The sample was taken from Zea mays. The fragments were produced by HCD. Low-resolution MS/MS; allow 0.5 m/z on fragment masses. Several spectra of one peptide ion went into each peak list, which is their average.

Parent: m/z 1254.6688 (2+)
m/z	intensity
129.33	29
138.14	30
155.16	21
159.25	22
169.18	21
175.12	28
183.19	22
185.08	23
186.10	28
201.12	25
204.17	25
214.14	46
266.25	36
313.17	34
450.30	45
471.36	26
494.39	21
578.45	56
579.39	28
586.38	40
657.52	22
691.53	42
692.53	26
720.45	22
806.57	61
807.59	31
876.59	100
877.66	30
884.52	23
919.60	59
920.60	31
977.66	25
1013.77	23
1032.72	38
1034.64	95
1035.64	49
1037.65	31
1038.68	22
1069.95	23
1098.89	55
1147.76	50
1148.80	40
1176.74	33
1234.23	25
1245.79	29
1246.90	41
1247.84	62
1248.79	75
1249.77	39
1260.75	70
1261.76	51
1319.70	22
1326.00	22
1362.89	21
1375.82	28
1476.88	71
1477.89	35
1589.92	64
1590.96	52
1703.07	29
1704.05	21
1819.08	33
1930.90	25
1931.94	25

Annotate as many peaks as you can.
175.12: y_1 +R; 876.59: y_8; 977.66: y_9 +T; 1034.64: y_10 +G; 1147.76: y_11 +L; 1260.75: y_12 +L; 1375.82: y_13 +D; 1476.88: y_14 +T; 1589.92: y_15 +I; 1703.07: y_16 +I; 1098.89: y_20²⁺; 214.14: b_2 +NV; 313.17: b_3 +V; 450.30: b_4 +H; 578.45: b_5 +Q; 691.53: b_6 +L; 806.57: b_7 +D; 919.60: b_8 +I; 1032.72: b_9 +I; 1248.79: b_11 +TD; 186.10: a_2; 1245.79: precursor-H2O²⁺; 579.39: b_5 iso1; 807.59: b_7 iso1; 877.66: y_8 iso1; 920.60: b_8 iso1; 1035.64: y_10 iso1; 1148.80: y_11 iso1; 1249.77: b_11 iso1; 1261.76: y_12 iso1; 1477.89: y_14 iso1; 1590.96: y_15 iso1; 1704.05: y_16 iso1

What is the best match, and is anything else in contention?
* NVVHQLDIITDLLGTPSSETLSR: 0.99

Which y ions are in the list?
y1, y8, y9, y10, y11, y12, y13, y14, y15, y16 and y20.

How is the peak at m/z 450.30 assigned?
m/z 450.30 is b_4: the first 4 residues (NVVH), charge 1+.

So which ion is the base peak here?
The peak at m/z 876.59 is the ion y_8, which here means the last 8 residues (PSSETLSR), charge 1+.